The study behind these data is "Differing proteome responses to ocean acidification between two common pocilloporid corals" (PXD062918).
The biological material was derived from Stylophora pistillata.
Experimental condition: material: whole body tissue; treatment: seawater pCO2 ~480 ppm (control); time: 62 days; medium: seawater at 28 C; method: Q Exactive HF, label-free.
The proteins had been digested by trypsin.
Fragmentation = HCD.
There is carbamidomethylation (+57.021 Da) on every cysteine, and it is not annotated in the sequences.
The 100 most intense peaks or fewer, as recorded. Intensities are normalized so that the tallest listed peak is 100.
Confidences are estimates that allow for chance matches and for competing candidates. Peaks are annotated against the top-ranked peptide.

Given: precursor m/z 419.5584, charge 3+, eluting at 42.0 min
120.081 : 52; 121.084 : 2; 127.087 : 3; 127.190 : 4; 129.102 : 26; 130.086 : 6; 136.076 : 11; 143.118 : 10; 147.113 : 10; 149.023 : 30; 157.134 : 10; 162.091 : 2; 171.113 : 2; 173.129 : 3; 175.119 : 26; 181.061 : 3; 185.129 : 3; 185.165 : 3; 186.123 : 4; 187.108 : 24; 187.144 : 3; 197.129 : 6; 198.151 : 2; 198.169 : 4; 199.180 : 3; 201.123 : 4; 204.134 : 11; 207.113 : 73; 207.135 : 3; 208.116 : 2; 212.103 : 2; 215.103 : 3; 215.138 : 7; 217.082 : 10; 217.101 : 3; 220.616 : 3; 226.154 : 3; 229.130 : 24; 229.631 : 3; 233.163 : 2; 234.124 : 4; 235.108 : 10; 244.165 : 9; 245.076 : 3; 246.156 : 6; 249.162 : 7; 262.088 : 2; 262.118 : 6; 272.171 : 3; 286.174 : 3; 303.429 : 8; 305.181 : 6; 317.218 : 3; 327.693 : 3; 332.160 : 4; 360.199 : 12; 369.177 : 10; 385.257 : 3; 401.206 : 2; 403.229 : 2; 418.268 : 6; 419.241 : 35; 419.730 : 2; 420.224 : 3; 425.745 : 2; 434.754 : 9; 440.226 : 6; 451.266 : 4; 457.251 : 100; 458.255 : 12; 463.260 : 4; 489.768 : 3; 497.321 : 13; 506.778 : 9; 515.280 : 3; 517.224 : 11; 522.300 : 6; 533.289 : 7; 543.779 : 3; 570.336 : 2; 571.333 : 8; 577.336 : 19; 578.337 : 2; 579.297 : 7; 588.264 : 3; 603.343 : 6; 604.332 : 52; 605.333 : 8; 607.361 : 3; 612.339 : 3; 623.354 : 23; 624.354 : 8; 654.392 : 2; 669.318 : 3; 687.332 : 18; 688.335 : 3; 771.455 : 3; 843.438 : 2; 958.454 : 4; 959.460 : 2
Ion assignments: 175.119 -> y1 +R, 246.156 -> y2 +A, 360.199 -> y3 +N, 457.251 -> y4 +P, 229.130 -> y4²⁺, 570.336 -> y5 +L, 543.779 -> y10²⁺, 579.297 -> y11²⁺ +A, 171.113 -> b2 +VA, 687.332 -> b7, 440.226 -> y4-NH3, 220.616 -> y4-NH3²⁺, 369.177 -> b4-H2O, 669.318 -> b7-H2O, 143.118 -> a2, 229.631 -> y4²⁺ isotope, 458.255 -> y4 isotope, 688.335 -> b7 isotope
Call: VAESGDKLPNAR
Assignment confidence: 99%
PTMs: none; Formula: C52H89N17O19; Theoretical neutral mass: 1255.6521 Da; Precursor mass error: +1.0 ppm; Cleavages seen: 7 of 11